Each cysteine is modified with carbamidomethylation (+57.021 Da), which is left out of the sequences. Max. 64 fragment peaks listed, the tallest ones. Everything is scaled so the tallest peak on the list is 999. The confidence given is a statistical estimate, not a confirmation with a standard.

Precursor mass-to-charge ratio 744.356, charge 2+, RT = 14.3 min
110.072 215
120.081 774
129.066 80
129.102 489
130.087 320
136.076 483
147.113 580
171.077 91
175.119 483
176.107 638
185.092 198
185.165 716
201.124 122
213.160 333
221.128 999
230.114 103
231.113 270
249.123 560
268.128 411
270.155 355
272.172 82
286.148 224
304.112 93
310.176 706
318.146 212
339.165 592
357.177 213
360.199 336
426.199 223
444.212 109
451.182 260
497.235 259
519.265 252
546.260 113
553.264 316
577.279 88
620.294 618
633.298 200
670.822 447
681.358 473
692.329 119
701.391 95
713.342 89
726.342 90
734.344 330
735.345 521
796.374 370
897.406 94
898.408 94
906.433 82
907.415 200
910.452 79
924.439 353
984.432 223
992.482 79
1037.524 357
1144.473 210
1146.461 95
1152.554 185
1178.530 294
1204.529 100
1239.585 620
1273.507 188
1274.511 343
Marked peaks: 147.113 = y1; 310.176 = y2; 553.264 = y4; 681.358 = y5; 796.374 = y6; 924.439 = y7; 1037.524 = y8; 519.265 = y8++; 1152.554 = y9; 1239.585 = y10; 620.294 = y10++; 670.822 = y11++; 249.123 = b2; 451.182 = b4; 692.329 = b6; 1178.530 = b10; 129.102 = y1-H2O; 130.087 = y1-NH3; 906.433 = y7-H2O; 907.415 = y7-NH3; 231.113 = b2-H2O; 318.146 = b3-H2O; 546.260 = b5-H2O; 221.128 = a2; 735.345 = precursor-H2O++; 304.112 = int. TSD; 357.177 = int. DLQ; 120.081 = immonium F; 136.076 = immonium Y
Sequence: FTSDLQDKNEYK (confidence 99%)
PTMs: none
Explained intensity: 59%
From protein: Nucleoporin Nup37 (NUP37, Q8NFH4)
Protein's organism: Homo sapiens

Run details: Sampled organism(s): Homo sapiens. Recorded for this sample: run type: fraction series; strain: Hep3B; material: cells; health: hepatocellular carcinoma; method: Q Exactive, data-dependent LC-MS/MS; fraction: fraction 21. Note that fragmentation was by HCD.